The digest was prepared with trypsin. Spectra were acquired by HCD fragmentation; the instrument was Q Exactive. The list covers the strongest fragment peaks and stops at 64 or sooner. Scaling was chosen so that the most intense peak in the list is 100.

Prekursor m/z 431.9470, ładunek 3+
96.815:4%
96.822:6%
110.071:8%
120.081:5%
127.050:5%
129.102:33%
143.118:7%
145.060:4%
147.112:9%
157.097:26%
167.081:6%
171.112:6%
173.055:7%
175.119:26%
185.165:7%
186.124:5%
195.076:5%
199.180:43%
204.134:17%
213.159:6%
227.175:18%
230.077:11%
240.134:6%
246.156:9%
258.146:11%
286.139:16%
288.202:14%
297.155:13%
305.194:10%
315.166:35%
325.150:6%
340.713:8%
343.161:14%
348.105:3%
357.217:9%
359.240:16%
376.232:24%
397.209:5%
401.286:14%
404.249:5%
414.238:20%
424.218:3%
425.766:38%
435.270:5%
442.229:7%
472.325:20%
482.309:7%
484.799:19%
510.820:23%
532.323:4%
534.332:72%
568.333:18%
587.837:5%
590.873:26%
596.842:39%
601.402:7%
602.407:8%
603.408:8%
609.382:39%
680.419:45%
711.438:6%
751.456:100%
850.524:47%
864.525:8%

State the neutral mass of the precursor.
That works out to 1292.819 Da: (m/z − 1.00728) × 3.

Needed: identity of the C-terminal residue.
Lysine, K.

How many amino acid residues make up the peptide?
Residues: 12.

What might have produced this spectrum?
LLVTRPPISLGK
Match confidence: very high
Lower-ranked matches: none

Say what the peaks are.
147.112: y1 | 204.134: y2 | 404.249: y4 | 711.438: y7 | 484.799: y9^2+ | 534.332: y10^2+ | 590.873: y11^2+ | 227.175: b2 | 129.102: y1-H2O | 186.124: y2-H2O | 199.180: a2 | 240.134: internal-SLG-H2O | 258.146: internal-SLG

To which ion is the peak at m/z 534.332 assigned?
Peak at m/z 534.332, assigned y10^2+: the last 10 residues (VTRPPISLGK), charge 2+.

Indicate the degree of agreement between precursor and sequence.
Since the calculated m/z is 431.9466, the error works out to +0.9 ppm.

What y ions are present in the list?
y1, y2, y4, y7, y9, y10 and y11.